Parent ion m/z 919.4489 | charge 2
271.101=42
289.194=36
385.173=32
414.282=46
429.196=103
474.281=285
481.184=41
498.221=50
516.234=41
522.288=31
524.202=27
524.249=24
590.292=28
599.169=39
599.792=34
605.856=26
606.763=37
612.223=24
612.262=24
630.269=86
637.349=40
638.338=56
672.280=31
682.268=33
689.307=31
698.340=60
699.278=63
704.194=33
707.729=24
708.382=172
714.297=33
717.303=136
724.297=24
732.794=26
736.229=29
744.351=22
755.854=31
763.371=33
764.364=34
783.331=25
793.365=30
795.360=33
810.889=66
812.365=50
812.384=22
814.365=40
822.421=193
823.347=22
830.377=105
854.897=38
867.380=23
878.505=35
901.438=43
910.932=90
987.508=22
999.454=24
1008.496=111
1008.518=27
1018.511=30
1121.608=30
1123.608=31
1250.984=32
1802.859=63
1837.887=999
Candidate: AELDSNSLWNAYWLR (0.99)
Mods: none
Mass error: +2.0 ppm
Share of listed intensity explained: 63%
Bond coverage: 9 of 14
Protein match: ER membrane protein complex subunit 1 (EMC1, P25574)
Position in protein: 241-255
Organism: Saccharomyces cerevisiae
Neutral mass: 1836.883 Da
Fragment assignments: 429.196 b4+ | 474.281 y3+ | 498.221 b5-H2O+ | 516.234 b5+ | 612.262 b6-H2O+ | 630.269 b6+ | 637.349 y4+ | 689.307 a7+ | 708.382 y5+ | 717.303 b7+ | 810.889 y13-NH3++ | 812.384 b8-H2O+ | 822.421 y6+ | 830.377 b8+ | 910.932 parent-NH3++ | 999.454 b9-NH3+ | 1008.496 y7+ | 1121.608 y8+ | 1837.887 parent+

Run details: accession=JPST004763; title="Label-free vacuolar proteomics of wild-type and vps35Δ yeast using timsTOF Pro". Sample species: Saccharomyces cerevisiae. The peptides come from proteins digested with trypsin. The instrument was timsTOF Pro.